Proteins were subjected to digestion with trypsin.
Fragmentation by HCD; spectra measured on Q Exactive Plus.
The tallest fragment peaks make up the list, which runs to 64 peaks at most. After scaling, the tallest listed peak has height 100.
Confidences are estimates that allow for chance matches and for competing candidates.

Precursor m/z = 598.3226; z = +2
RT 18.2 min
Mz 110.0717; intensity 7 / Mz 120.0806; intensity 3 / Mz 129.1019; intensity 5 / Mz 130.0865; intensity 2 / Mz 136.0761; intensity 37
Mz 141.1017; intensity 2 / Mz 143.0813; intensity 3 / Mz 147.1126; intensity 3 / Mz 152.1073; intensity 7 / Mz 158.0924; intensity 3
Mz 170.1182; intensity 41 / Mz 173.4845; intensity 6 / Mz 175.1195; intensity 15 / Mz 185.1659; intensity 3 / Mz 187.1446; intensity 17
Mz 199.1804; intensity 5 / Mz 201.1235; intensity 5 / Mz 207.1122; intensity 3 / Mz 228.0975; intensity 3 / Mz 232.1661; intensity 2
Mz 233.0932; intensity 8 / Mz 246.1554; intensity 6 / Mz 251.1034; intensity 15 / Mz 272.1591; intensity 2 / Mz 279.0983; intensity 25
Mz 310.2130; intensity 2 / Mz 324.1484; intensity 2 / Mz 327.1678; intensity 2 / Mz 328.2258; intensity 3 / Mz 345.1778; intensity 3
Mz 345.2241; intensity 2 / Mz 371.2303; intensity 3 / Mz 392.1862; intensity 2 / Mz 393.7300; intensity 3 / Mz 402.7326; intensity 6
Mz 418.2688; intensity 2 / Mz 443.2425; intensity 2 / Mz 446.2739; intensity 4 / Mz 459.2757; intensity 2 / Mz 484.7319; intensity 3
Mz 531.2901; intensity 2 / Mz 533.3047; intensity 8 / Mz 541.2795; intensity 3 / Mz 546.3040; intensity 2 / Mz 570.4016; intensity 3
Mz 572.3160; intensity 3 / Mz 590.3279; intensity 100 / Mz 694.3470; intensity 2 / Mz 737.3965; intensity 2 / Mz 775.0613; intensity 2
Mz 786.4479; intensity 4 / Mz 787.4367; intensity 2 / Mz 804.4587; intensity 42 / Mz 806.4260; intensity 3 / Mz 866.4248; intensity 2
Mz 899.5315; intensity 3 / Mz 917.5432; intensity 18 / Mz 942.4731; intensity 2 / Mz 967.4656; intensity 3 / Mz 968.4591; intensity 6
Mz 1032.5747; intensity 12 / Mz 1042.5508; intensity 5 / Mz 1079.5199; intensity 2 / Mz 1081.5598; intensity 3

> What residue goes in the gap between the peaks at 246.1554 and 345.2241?
Observed 99.0687, residue mass 99.0684, matched to valine (V).

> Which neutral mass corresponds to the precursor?
From (m/z − 1.00728) × 2 we get 1194.631 Da.

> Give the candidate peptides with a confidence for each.
YDLK(hib)GSTVAR
Est. probability: 0.90
Next best: nothing close

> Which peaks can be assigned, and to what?
y1 175.1195
y2 246.1554
y3 345.2241
y4 446.2739
y5 533.3047
y6 590.3279
y7 804.4587
y7^2 402.7326
y8 917.5432
y8^2 459.2757
y9 1032.5747
b2 279.0983
b3 392.1862
y1-NH3 158.0924
y6-H2O 572.3160
y7-H2O 786.4479
y7-NH3 787.4367
y7-H2O^2 393.7300
y8-H2O 899.5315
a2 251.1034
internal-TV 201.1235
internal-K(hib)G 272.1591
internal-LK(hib) 328.2258
internal-GSTV 345.1778
imm. Y 136.0761

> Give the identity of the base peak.
m/z 590.3279: y6, the last 6 residues (GSTVAR), charge 1+.

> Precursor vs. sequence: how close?
The computed m/z is 598.3195; the error is therefore +5.2 ppm.